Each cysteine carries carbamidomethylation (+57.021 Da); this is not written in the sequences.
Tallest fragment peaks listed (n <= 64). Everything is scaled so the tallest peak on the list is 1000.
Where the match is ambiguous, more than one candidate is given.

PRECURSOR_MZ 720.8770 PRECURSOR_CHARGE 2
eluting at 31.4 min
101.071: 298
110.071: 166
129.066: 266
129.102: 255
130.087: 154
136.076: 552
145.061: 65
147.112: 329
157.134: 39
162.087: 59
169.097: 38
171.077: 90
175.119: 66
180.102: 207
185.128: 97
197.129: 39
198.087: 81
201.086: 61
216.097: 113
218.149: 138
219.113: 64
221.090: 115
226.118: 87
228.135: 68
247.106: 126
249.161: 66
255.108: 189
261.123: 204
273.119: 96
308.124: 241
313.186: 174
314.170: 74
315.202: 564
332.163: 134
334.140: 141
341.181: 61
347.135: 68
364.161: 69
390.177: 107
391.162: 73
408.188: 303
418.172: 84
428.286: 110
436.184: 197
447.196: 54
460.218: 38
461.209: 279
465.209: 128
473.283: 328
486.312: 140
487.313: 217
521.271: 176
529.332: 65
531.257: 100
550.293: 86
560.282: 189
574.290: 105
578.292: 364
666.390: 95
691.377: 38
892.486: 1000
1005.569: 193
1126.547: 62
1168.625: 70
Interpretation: GASGYLPEHTLPAK
How sure: firm
Other possibilities: nothing close
PTMs: none; Elemental formula: C65H101N17O20; Intensity explained: 63%; Source protein: Glycerophosphodiester phosphodiesterase, periplasmic (glpQ, P09394); Protein positions: 38-51; Neutral mass: 1439.739 Da
Peak labels:
  892.486 y8+
  315.202 y3+
  136.076 immonium Y
  578.292 int(PEHTL)
  147.112 y1+
  408.188 a5+
  101.071 a2+
  129.066 b2+
  129.102 y1-H2O+
  308.124 int(SGY)
  436.184 b5+
  1005.569 y9+
  255.108 b4-H2O+
  110.071 immonium H
  130.087 y1-NH3+
  218.149 y2+
  465.209 int(PEHT)
  221.090 int(GY)
  216.097 b3+
  428.286 y4+
  531.257 b6-H2O+
  273.119 b4+
  666.390 y6+
  418.172 b5-H2O+
  198.087 b3-H2O+
  1168.625 y10+
  364.161 int(PEH)
  529.332 y5+
  145.061 int(SG)
  1126.547 b11+
  169.097 int(PA)

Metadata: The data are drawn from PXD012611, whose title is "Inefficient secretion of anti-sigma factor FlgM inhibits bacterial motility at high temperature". The sample analysed here came from Escherichia coli. Protease for the digest: trypsin. The experiment used Q Exactive as its mass spectrometer.